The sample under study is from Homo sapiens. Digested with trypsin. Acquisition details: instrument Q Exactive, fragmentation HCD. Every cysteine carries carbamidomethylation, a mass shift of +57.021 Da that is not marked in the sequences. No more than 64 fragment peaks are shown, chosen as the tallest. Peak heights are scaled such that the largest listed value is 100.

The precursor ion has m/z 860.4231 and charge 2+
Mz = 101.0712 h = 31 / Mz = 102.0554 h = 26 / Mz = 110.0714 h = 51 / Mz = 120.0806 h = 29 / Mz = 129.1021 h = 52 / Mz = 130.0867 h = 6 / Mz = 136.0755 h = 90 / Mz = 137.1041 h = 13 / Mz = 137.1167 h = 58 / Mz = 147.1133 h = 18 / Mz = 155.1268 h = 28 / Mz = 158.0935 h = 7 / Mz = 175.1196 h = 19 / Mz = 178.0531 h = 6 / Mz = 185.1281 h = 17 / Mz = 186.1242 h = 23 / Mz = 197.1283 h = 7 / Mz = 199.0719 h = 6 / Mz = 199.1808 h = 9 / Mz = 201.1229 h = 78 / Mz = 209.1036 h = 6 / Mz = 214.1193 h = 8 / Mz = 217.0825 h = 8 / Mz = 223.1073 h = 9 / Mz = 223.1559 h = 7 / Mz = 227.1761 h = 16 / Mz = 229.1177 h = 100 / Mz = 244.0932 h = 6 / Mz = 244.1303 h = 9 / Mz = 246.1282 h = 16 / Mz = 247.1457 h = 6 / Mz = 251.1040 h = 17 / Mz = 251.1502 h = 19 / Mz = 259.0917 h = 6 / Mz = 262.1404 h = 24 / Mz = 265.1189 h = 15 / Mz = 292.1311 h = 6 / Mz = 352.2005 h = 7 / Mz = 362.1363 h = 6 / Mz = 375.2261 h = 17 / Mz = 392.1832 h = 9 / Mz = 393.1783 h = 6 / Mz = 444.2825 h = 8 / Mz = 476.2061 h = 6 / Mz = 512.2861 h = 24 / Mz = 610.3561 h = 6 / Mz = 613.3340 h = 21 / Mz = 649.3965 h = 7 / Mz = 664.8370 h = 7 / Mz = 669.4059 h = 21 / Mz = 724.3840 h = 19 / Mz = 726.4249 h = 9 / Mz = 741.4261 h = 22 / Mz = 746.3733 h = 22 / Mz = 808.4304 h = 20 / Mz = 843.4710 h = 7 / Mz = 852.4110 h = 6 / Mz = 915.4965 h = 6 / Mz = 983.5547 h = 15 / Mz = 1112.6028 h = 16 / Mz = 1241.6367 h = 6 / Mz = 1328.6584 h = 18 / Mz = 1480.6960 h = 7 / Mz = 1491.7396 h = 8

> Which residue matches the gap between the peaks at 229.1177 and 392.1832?
Gap of 163.0655 observed, consistent with residue mass 163.0633 for tyrosine (Y).

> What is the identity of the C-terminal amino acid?
Residue: lysine (K).

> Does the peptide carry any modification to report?
Yes, the peptide carries formylation on S13.

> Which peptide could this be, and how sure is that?
VEYSEEELKTHIS[Formyl]K [0.90]

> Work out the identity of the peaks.
b2 (229.1177), Imm-Y (136.0755), a2 (201.1229), y1-H2O (129.1021), Imm-H (110.0714), Imm-E (102.0554), y4 (512.2861), y2 (262.1404), y6 (741.4261), y12++ (746.3733), y5 (613.3340), internal HI (251.1502), y1 (147.1133), y11 (1328.6584), internal YS (251.1040), y3 (375.2261), y9 (1112.6028), y8 (983.5547), internal YS-CO (223.1073), y2-H2O (244.1303), b3 (392.1832), internal SE (217.0825), y12 (1491.7396), y11++ (664.8370), internal HI-CO (223.1559), internal THI (352.2005), y10 (1241.6367), y1-NH3 (130.0867), internal SE-H2O (199.0719), internal EE (259.0917)

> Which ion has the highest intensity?
The ion b2 gives the peak at m/z 229.1177; it corresponds to the first 2 residues (VE), charge 1+.